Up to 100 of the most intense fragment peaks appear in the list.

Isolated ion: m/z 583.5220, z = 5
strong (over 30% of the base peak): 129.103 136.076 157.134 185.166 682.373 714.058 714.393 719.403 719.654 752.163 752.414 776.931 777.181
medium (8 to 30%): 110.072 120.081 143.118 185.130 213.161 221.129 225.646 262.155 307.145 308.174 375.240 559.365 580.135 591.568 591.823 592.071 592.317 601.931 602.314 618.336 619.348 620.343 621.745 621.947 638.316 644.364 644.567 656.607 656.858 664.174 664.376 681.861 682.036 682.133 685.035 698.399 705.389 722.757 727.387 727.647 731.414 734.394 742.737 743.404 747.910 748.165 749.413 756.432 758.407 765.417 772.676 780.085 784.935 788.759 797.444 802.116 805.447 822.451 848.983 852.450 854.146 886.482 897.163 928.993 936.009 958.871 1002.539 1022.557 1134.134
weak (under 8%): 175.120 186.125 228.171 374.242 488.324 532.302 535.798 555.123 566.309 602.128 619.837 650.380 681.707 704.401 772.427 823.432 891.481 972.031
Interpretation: VKIAFNTPTAVQKEEARQDVEALLSR
Reliability: 90%
Next best: -
Mods: none | Monoisotopic mass: 2912.5720 Da | Precursor error: +0.6 ppm | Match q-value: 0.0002 | Protein: Integral membrane protein 2A (ITM2A, O43736) | Protein positions: 2-27 | Organism: Homo sapiens | Neutral mass: 2912.574 Da | Order not fixed by the main ion series: V1-K2, I3-F5, N6-T7, T9-A10, E14-V20, E21-A22
Ions assigned: [(714.393, "y(19)^3+ isotope"), (714.058, "y(19)^3+"), (756.432, "b(7)-H2O"), (120.081, "immonium F"), (375.240, "y(3)"), (758.407, "y(13)^2+"), (822.451, "y(14)^2+"), (559.365, "b(5)"), (682.036, "y(18)^3+ isotope"), (620.343, "y(11)-H2O^2+"), (886.482, "y(15)^2+"), (936.009, "y(16)^2+"), (262.155, "y(2)"), (742.737, "b(20)^3+"), (681.707, "y(18)^3+"), (488.324, "y(4)"), (175.120, "y(1)"), (228.171, "b(2)")]

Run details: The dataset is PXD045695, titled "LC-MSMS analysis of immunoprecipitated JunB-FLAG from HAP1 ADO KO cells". Source organism: Homo sapiens. Flag-Trap immunoprecipitation of JUNB-FLAG, on-bead reduction (DTT), alkylation (chloroacetamide), overnight Arg-C digestion, C18 desalting; nanoLC (Ultimate 3000, EASY-spray) coupled to Orbitrap Eclipse, label-free DDA. The sample: strain: HAP1; material: cells; genotype: ADO knockout, transfected with JUNB-FLAG plasmid; health: chronic myelogenous leukemia derived cell line; treatment: non-targeting control siRNA; dose: 25 nM siRNA; medium: IMDM; extract: JUNB-FLAG immunoprecipitation (Flag-Trap), Arg-C digest. Fragmentation: HCD; instrument: Orbitrap Eclipse.